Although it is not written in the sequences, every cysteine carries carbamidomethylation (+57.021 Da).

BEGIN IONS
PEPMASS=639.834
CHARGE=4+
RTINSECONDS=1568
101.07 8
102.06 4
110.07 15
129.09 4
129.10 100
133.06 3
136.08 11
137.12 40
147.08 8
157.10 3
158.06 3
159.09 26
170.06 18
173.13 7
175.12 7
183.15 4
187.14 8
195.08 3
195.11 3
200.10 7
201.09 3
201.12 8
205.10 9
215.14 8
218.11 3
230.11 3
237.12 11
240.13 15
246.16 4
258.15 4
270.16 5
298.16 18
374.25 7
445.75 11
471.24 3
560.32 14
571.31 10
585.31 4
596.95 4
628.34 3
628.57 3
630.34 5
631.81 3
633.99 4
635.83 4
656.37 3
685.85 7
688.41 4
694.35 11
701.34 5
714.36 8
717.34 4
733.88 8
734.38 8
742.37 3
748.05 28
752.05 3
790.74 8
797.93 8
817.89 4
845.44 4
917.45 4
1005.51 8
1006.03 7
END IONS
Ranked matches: {"WKTMSAKEKGKFEDMAKADKAR": "firm"}
Elemental formula: C111H182N32O33S2
Calculated monoisotopic mass: 2555.2988 Da
Cleavages seen: 12 of 21
From protein: High mobility group protein B1 (HMGB1, P09429)
Species: Homo sapiens
Observed mass: 2555.307 Da
Residues whose order the peaks leave open: M4-E8, G10-E13, M15-A16, A18-D19
Explained peaks: 175.12 = y1 +R, 246.16 = y2 +A, 374.25 = y3 +K, 560.32 = y5 +AD, 688.41 = y6 +K, 445.75 = y8(2+) +MA, 1005.51 = y9 +D, 733.88 = y13(2+), 797.93 = y14(2+) +K, 714.36 = y19(3+), 748.05 = y20(3+) +T, 790.74 = y21(3+) +K, 298.16 = b2-NH3, 200.10 = b3-NH3(2+), 102.06 = immonium E, 159.09 = immonium W, 734.38 = y13(2+) M+1

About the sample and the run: The sample originates from Homo sapiens. The sample: strain: MCF-7; material: cell lysate; method: SILAC, Q Exactive; silac pair: MCF-7 vs MCF-7 control. For digestion, trypsin was used. Tandem mass spectra were obtained by HCD.